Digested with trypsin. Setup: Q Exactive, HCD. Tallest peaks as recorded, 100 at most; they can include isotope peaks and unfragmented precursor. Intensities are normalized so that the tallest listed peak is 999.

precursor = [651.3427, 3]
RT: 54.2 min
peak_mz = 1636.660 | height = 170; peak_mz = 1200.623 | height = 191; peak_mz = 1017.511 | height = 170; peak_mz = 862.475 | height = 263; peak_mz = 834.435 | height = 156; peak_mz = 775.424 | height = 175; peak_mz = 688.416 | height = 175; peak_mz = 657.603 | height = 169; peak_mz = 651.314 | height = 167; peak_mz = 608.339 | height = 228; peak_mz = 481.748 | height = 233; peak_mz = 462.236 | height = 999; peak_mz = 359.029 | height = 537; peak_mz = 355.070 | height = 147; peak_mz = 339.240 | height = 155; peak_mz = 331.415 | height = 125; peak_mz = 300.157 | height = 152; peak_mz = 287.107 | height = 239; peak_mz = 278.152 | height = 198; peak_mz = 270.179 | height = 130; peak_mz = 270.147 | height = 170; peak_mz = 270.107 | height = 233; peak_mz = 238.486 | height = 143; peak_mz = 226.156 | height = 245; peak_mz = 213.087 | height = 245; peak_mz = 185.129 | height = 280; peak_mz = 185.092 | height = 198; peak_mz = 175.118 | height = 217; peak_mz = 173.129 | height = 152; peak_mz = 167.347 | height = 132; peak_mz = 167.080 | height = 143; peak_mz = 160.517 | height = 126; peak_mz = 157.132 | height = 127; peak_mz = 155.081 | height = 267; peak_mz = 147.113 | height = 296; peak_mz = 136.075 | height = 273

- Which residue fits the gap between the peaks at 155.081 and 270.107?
  The step is 115.026; aspartate (D) has residue mass 115.027 and matches it.

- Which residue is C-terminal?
  K (lysine).

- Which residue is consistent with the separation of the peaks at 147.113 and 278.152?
  Difference 131.039, in line with methionine (M) (residue mass 131.040).

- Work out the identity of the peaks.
  147.113 -> y1 | 155.081 -> b2 | 167.080 -> internal PS-18 | 185.092 -> internal PS | 213.087 -> internal PD | 226.156 -> internal PK | 270.107 -> b3 | 278.152 -> y2 | 339.240 -> internal PKL | 462.236 -> y4 | 481.748 -> b9^2+ | 608.339 -> b6 | 834.435 -> b8 | 862.475 -> y8

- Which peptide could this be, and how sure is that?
  1) GPDPKLPEQQSSLLPSMK | 99%

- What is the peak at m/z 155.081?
  It is b2 at m/z 155.081: the first 2 residues (GP), charge 1+.

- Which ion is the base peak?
  The peak at m/z 462.236 is the ion y4, which here means the last 4 residues (PSMK), charge 1+.

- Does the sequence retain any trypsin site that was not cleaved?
  Missed cleavages: 1; C-terminal to K5.

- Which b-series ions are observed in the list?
  b2, b3, b6, b8 and b9.